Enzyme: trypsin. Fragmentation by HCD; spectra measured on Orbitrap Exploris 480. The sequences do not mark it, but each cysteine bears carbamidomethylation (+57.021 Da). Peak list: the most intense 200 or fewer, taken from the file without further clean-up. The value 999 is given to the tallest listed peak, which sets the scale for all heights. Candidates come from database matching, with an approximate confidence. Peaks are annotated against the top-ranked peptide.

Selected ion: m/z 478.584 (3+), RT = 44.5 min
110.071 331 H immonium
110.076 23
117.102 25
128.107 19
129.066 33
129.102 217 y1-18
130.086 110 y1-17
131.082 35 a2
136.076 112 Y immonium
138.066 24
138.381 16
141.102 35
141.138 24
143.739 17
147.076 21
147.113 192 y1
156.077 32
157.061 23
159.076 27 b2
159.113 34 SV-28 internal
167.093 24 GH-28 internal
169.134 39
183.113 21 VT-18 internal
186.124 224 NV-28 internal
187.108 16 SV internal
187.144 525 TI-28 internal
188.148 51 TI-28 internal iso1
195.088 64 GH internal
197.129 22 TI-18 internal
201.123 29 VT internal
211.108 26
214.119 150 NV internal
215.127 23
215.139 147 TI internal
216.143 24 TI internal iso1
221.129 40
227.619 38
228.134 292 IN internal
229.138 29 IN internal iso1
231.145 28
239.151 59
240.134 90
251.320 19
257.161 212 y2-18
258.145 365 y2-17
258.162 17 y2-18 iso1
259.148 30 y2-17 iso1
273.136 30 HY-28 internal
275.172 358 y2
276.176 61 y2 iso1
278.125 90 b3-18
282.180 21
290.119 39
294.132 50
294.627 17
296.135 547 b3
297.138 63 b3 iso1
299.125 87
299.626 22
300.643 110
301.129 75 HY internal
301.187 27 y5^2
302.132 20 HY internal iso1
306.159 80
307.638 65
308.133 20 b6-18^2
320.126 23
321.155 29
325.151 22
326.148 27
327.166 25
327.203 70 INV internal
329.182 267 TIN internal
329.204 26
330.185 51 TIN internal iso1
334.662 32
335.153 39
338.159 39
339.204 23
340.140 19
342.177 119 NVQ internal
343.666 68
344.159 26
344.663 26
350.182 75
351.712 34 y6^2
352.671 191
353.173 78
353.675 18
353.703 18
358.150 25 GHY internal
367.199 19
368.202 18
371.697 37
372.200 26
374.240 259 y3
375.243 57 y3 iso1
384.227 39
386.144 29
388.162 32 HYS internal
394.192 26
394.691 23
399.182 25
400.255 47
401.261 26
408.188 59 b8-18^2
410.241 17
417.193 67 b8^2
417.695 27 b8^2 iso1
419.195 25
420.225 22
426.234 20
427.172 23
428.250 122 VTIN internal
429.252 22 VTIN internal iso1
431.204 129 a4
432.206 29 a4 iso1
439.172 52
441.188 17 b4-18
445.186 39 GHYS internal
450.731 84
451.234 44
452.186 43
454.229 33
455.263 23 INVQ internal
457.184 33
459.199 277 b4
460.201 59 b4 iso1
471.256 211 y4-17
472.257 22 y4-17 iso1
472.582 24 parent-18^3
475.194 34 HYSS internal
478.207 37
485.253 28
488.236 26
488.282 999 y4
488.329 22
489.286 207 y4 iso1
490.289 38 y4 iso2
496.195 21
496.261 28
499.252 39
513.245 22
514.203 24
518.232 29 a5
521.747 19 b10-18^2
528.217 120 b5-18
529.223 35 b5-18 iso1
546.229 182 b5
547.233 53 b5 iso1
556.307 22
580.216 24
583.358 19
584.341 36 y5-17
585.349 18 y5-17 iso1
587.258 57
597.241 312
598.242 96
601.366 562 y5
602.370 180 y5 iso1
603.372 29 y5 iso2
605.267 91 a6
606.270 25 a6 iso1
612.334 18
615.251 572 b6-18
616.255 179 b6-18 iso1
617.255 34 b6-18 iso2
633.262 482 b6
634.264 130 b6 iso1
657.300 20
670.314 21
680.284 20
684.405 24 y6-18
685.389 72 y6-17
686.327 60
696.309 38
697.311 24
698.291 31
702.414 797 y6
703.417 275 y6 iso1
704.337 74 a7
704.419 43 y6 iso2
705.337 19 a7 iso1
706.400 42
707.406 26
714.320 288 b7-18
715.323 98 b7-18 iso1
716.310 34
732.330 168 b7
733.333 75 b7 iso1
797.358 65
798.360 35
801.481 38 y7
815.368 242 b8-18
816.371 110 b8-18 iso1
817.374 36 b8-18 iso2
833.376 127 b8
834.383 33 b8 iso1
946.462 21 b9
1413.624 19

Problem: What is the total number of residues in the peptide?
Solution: 13 residues long.

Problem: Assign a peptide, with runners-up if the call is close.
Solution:
* TGHYSSVTINVQK (99%)